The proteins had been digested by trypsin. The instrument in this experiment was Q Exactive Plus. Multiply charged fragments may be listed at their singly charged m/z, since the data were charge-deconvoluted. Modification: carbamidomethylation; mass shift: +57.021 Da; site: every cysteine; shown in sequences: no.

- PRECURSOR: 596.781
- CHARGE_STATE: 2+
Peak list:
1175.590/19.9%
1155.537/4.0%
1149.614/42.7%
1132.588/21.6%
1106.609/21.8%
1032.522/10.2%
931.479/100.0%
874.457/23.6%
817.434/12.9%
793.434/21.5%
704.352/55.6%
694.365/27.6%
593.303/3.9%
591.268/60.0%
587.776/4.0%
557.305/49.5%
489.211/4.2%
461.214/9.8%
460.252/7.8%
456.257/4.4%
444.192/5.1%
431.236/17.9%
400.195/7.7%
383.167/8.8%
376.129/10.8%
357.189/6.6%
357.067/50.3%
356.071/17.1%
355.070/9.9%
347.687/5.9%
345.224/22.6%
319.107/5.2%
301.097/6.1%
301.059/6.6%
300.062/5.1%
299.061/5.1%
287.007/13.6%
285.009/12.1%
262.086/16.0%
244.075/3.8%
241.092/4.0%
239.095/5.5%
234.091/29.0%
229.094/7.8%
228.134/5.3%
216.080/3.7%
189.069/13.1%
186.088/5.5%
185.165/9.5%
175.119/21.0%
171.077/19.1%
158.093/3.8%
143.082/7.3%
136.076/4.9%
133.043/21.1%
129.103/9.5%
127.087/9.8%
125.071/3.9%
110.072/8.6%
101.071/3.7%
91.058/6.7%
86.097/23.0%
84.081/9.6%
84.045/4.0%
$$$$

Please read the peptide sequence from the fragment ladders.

Precursor m/z 596.781, charge 2+, neutral mass 1191.547 Da.

Starting from water plus a proton (19.018), the y series reads from the C-terminus:
y1 175.119: +156.101 = R
y 431.236: +256.117 = a mass that would fit Q + Q
y 591.268: +160.032 = C(+57.02)
y 704.352: +113.084 = L/I
y 817.434: +113.082 = L/I
y 874.457: +57.023 = G
y 931.479: +57.022 = G
y 1032.522: +101.043 = T
Intact peptide (MH+) less the final y ion: 160.03 = C(+57.02)

b ions in order from the N-terminus, measured from a proton (1.007):
b2 262.086: +261.079 = a gap that fits C(+57.02) + T, or M(+15.99) + N (order open)
b3 319.107: +57.021 = G
b4 376.129: +57.022 = G
b5 489.211: +113.082 = L/I

Combined: CTGGLLC[256.117]R. These steps give only the mass of each gap. Any L could be I.

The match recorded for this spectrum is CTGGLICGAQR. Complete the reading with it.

256.117 Da is GAQ, whose residues add up to 256.117.
Whole peptide: calculated 1191.549 Da, measured 1191.547.

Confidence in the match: confident, 99%
Ion assignments: Imm-Q-NH3 84.05 | Imm-L/I 86.10 | Imm-Q 101.07 | a1 133.04 | y1-NH3 158.09 | y1 175.12 | int(GGL) 228.13 | a2 234.09 | b2-H2O 244.08 | b2 262.09 | b3-H2O 301.10 | b3 319.11 | y3-NH3 357.19 | b4 376.13 | y4 431.24 | b5 489.21 | precursor-H2O 2+ 587.78 | y5 591.27 | y6 704.35 | y7 817.43 | y8 874.46 | y9 931.48 | y10 1032.52